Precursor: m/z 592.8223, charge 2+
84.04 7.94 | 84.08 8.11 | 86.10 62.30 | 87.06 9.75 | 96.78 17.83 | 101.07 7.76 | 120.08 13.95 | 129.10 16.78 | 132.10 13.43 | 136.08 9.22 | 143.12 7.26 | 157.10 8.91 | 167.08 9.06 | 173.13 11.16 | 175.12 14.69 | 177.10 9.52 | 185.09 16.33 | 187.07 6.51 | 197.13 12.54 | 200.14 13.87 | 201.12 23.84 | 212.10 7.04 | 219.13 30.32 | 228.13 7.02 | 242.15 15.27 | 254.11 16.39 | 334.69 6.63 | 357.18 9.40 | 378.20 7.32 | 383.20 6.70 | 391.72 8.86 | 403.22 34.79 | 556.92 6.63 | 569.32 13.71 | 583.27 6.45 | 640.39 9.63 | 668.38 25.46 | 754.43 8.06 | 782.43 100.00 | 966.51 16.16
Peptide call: RIGQNVNPSSI - 99%
Formula: C49H85N17O17; Calculated monoisotopic mass: 1183.6309 Da; Cleavages seen: 5 of 10; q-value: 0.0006; Measured neutral mass: 1183.630 Da; Cleavage: one end was not made by the enzyme
Matched peaks:
84.04,immonium Q-NH3
86.10,immonium L/I
87.06,immonium N
101.07,immonium Q
132.10,y1
157.10,int(PS-CO)
167.08,int(PS-H2O)
185.09,int(PS)
201.12,y2-H2O
212.10,int(NP)
219.13,y2
334.69,b6 2+
383.20,b7-NH3 2+
391.72,b7 2+
403.22,y4
569.32,b5
640.39,a6
668.38,b6
754.43,a7
782.43,b7
966.51,b9

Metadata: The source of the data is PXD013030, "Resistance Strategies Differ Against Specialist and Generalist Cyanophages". Sample conditions: organism: Synechococcus; treatment: cyanophage infection. Enzyme used for proteolysis: trypsin. How were the spectra acquired? On Q Exactive, using HCD.